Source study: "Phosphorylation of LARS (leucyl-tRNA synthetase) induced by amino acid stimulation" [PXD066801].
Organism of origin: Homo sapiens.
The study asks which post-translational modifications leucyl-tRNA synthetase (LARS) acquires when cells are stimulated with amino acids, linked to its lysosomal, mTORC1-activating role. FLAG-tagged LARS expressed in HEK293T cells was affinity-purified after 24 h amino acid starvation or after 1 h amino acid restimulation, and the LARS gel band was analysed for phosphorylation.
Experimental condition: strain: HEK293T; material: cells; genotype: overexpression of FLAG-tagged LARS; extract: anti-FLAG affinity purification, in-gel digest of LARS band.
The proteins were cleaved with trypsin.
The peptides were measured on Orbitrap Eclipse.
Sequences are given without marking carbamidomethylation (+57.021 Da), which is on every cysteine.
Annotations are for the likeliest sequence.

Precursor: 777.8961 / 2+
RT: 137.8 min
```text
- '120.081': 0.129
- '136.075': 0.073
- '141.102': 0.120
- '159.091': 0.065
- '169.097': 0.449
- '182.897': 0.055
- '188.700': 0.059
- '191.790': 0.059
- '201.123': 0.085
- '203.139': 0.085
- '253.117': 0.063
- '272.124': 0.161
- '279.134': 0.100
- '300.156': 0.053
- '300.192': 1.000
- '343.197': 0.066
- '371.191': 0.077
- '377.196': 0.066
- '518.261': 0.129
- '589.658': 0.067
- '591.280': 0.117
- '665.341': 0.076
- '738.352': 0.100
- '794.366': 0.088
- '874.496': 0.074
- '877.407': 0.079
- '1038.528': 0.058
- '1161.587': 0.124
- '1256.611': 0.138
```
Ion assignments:
203.139	y2
300.192	y3
272.124	b3
371.191	b4
518.261	b5
794.366	b7
877.407	b8-H2O
343.197	a4
141.102	internal-PA-CO
169.097	internal-PA
300.156	internal-AEV
120.081	imm. F
Peptide: AAEVFFETFNVPAL
How sure: secure
Also possible: none found
Elemental formula: C75H107N15O21
Intensity explained: 64%
Cleavages seen: 6 of 13
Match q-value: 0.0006
Neutral mass: 1553.778 Da
Specificity: one end was not made by the enzyme
Order not fixed by the main ion series: A1-E3, F6-E7, T8-V11, A13-L14